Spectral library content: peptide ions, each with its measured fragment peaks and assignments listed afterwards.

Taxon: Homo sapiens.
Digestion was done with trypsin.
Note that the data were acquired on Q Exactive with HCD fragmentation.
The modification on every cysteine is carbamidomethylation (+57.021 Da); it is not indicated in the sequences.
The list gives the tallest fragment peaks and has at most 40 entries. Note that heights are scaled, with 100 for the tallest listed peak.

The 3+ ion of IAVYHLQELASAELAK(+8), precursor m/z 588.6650
{101.071, 21.9%} imm Q
{102.055, 12.7%} imm E
{110.072, 55.9%} imm H
{120.081, 20.1%}
{136.076, 24.2%} imm Y
{137.104, 16.9%}
{137.116, 29.0%} y1-H2O
{155.127, 29.4%} y1
{157.133, 100.0%} a2
{159.076, 10.3%} int. AS
{175.119, 10.6%}
{185.128, 68.3%} b2
{223.156, 10.7%} int. HL-CO
{226.164, 39.2%} y2
{251.150, 17.7%} int. HL
{273.135, 11.5%} int. YH-CO
{288.118, 11.9%} int. SAE
{301.129, 31.1%} int. YH
{339.248, 22.0%} y3
{400.198, 34.0%} int. VYH
{414.212, 11.5%} int. YHL
{468.289, 11.7%} y4
{471.233, 18.5%} int. AVYH
{472.323, 13.6%}
{487.258, 15.1%}
{539.329, 12.6%} y5
{584.319, 17.2%} b5
{626.359, 26.4%} y6
{659.365, 20.3%} y12^2+
{697.397, 36.0%} b6
{734.421, 14.6%}
{810.483, 10.1%} y8
{825.947, 14.2%} y15^2+
{841.421, 12.8%}
{863.462, 18.6%}
{939.523, 12.3%} y9
{954.502, 22.1%} b8
{991.528, 9.9%}
{1067.582, 20.0%} b9
{1180.670, 20.8%} y11
Posterior probability: 0.99

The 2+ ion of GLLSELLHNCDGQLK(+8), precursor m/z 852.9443
{101.071, 25.6%} imm Q
{102.055, 35.1%} imm E
{110.071, 38.7%} imm H
{120.081, 47.1%}
{136.076, 48.1%}
{137.103, 50.0%}
{137.116, 74.5%} y1-H2O
{143.118, 81.6%} a2
{155.127, 70.8%} y1
{171.113, 74.3%} b2
{239.175, 27.1%}
{268.211, 47.3%} y2
{284.197, 57.9%} b3
{330.164, 52.1%} int. LSE
{369.176, 41.8%}
{437.311, 40.6%}
{453.289, 71.7%} y4
{482.260, 51.0%} b5-H2O
{500.272, 24.6%} b5
{573.773, 23.9%}
{595.342, 26.7%} b6-H2O
{629.296, 45.6%}
{711.347, 23.5%} y12^2+
{728.341, 35.6%} y6
{730.349, 53.2%}
{825.351, 28.6%} y7-NH3
{833.424, 26.1%}
{842.387, 72.2%} y7
{877.411, 78.4%}
{946.505, 27.9%}
{979.445, 100.0%} y8
{990.501, 42.9%}
{991.492, 34.4%}
{1033.454, 47.8%}
{1092.528, 54.6%} y9
{1146.540, 27.2%}
{1206.616, 24.6%}
{1346.611, 31.9%}
{1347.610, 35.5%}
{1421.677, 24.7%} y12
Posterior probability: 0.99